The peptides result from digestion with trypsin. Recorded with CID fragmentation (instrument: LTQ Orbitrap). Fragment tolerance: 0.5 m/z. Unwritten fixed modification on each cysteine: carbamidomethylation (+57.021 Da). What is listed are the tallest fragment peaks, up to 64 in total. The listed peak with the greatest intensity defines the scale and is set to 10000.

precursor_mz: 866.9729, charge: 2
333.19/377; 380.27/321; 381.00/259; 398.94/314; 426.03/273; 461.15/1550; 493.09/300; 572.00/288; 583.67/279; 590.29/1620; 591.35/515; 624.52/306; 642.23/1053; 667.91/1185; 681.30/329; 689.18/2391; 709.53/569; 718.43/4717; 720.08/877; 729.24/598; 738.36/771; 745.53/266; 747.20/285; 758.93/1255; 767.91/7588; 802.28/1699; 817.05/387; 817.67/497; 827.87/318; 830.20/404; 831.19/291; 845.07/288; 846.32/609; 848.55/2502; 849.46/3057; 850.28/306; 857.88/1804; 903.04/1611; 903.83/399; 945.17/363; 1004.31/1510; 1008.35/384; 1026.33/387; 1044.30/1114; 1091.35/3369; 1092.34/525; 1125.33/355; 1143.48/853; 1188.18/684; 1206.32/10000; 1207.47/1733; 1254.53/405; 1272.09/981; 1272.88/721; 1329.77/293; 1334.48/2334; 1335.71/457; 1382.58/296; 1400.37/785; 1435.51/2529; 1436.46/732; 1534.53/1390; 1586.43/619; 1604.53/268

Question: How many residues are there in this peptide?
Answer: Residues: 17.

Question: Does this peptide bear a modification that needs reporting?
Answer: Modifications to report: none.

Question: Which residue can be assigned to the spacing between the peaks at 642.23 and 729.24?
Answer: The interval measures 87.01 and matches serine (S), residue mass 87.03.

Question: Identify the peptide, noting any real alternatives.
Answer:
  VVVTKDSTTIVEGAGEK: 0.99

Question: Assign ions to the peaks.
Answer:
  461.15 y5
  689.18 y7
  802.28 y8
  1004.31 y10
  1091.35 y11
  1206.32 y12
  1334.48 y13
  667.91 y13(2+)
  1435.51 y14
  718.43 y14(2+)
  1534.53 y15
  767.91 y15(2+)
  398.94 b4
  642.23 b6
  729.24 b7
  830.20 b8
  1044.30 b10
  1143.48 b11
  758.93 y15-H2O(2+)
  381.00 b4-H2O
  1026.33 b10-H2O
  1254.53 b12-H2O
  1382.58 b14-H2O
  857.88 parent-H2O(2+)
  1092.34 y11+i
  1207.47 y12+i
  1436.46 y14+i

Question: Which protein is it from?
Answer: Chaperonin GroEL (groEL, A0A2T5I8C0), residues 321 to 337.

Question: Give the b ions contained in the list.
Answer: b4, b6, b7, b8, b10 and b11.